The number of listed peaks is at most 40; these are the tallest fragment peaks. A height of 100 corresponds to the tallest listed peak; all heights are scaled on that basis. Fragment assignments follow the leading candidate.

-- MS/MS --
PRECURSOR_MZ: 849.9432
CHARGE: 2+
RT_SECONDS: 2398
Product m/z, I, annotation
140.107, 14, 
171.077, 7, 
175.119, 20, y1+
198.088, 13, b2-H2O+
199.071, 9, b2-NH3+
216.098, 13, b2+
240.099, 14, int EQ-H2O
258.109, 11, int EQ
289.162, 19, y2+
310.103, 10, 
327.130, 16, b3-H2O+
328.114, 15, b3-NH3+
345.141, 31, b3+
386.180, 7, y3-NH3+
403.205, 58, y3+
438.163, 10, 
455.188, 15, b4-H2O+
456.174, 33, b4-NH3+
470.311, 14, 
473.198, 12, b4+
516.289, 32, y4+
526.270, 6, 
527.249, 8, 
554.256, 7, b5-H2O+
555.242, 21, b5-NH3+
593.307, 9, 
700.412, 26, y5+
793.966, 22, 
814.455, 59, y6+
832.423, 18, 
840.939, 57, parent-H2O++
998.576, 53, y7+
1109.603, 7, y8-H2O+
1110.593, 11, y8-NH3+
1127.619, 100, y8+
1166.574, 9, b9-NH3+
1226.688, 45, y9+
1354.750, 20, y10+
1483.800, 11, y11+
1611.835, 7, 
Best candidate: QSEQVEK[+56.0262]NK[+56.0262]INNR (90%)
Modifications: propionylation on K7 and propionylation on K9 | Elemental formula: C70H119N23O26 | Monoisotopic mass: 1697.8697 Da | Intensity explained: 86% | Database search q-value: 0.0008 | Taxon: Homo sapiens | Measured neutral mass: 1697.872 Da | Order not shown by the fragments: Q1-S2

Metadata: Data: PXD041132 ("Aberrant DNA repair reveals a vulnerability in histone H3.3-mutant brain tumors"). Sample organism: Homo sapiens. Sample conditions: strain: U2OS; material: cells (histone gel bands from total extract). Proteins were proteolysed with trypsin. The instrument in this experiment was Q Exactive HF; ions were fragmented by HCD.